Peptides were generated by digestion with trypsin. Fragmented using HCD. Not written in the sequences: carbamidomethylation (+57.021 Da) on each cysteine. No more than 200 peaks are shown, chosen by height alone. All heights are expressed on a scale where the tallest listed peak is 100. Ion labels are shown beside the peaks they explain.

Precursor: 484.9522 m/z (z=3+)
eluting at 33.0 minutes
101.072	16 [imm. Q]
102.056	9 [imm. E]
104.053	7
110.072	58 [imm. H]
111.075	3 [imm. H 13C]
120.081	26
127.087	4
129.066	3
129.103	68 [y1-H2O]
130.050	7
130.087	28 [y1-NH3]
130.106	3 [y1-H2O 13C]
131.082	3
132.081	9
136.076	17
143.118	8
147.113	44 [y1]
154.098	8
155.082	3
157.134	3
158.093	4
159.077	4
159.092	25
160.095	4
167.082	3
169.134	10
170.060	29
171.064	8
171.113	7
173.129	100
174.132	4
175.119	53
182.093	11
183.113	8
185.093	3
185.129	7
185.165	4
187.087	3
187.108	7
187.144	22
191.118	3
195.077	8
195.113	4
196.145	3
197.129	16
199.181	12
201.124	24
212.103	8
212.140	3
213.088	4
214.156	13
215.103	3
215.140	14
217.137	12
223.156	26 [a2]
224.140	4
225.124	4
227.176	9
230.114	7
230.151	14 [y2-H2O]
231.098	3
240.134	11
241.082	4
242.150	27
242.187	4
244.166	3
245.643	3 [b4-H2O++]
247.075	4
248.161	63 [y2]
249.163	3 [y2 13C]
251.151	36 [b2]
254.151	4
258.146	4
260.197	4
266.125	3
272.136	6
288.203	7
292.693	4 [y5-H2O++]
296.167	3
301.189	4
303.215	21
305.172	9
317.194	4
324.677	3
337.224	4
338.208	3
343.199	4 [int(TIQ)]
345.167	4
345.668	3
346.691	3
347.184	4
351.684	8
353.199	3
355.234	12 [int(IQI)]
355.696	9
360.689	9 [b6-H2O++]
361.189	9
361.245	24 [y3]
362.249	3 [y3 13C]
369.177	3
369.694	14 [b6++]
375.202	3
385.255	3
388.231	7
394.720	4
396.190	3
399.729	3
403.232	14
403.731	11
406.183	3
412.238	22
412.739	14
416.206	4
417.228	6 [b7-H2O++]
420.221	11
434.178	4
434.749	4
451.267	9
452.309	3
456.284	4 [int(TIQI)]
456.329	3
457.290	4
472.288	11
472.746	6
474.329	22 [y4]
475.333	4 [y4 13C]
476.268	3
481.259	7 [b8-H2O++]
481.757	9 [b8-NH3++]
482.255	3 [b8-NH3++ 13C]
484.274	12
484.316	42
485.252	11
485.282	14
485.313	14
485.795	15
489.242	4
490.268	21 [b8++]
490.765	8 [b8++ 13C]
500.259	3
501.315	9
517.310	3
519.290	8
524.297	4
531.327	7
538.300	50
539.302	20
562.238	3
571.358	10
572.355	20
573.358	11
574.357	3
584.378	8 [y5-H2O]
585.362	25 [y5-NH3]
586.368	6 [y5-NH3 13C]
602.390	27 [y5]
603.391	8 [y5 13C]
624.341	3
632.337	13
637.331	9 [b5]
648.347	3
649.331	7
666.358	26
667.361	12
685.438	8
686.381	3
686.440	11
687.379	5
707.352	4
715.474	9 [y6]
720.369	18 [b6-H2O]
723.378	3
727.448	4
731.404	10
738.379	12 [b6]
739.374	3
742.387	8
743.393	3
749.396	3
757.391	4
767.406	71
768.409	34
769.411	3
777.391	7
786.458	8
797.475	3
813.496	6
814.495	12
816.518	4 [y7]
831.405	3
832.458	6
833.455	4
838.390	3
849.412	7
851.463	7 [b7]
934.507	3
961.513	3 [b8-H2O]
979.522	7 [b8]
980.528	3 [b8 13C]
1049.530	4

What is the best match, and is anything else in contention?
HLKEETIQIITK 99%

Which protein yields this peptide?
Ubiquitin carboxyl-terminal hydrolase 25 (USP25, Q9UHP3, Homo sapiens), residues 752 to 763.